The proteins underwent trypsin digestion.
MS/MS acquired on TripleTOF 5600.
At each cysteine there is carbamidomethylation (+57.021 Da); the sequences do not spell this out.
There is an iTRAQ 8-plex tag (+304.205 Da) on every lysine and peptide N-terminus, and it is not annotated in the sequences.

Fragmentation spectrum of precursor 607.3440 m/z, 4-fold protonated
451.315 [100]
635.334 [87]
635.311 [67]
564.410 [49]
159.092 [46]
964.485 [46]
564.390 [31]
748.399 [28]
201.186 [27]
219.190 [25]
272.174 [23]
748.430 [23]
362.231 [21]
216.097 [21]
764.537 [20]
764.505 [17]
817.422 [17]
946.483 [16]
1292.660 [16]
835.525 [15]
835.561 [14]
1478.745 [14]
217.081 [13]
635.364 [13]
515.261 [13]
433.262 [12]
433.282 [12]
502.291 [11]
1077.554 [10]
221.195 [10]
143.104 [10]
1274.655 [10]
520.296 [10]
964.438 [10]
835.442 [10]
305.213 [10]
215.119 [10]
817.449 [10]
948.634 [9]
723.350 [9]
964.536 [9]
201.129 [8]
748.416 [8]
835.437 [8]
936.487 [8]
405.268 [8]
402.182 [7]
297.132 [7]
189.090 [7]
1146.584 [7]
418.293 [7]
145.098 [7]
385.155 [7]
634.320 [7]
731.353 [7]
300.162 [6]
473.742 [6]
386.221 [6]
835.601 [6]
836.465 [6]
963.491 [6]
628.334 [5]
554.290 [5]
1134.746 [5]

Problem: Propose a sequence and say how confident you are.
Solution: GASDISEISQWIASIIK, probability 99%

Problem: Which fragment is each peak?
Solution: [(451.315, "y1"), (564.410, "y2"), (764.505, "y4"), (835.561, "y5"), (948.634, "y6"), (362.231, "b1"), (520.296, "b3"), (635.334, "b4"), (748.416, "b5"), (835.442, "b6"), (964.485, "b7"), (1077.554, "b8"), (1292.660, "b10"), (1478.745, "b11"), (502.291, "b3-18"), (817.449, "b6-18"), (946.483, "b7-18"), (1146.584, "b9-18"), (1274.655, "b10-18"), (936.487, "a7"), (216.097, "int. SQ"), (217.081, "int. SE"), (515.261, "int. ISQW"), (159.092, "imm W"), (305.213, "cleaved tag")]

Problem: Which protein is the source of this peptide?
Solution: J domain-containing protein (Ahy_A08g041303, A0A445C2B4), residues 574 to 590; number of other genes with the same peptide: 1.

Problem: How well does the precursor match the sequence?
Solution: Using the theoretical m/z of 607.3492, one obtains an error of -8.6 ppm.

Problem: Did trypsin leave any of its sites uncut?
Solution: Count: 0.